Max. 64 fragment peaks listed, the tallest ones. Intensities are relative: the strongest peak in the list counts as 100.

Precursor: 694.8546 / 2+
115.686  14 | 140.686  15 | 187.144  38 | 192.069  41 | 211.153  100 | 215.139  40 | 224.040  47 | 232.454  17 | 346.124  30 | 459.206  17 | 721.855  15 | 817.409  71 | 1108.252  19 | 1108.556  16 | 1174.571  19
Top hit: ITEDISQNALER (confidence 0.90)
Elemental formula: C57H97N17O23 | Monoisotopic mass: 1387.6943 Da | Precursor mass error: +0.2 ppm | Backbone bonds with an ion: 3 of 11 | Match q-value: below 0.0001 | Taxon: Bacillus subtilis | Precursor neutral mass: 1387.695 Da
What each peak is: y7 (817.41), b2 (215.14), a2 (187.14), int(TED) (346.12), y10 (1174.57), b4 (459.21)

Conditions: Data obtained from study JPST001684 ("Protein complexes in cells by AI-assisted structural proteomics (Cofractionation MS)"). Sample from Bacillus subtilis subsp. subtilis str. 168. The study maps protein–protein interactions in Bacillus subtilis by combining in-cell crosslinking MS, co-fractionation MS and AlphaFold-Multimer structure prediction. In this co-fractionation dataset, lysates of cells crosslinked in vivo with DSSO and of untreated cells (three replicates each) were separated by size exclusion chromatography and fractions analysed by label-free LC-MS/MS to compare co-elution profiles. Conditions of this sample: strain: 168. The proteins had been digested by trypsin. Source instrument: Q Exactive.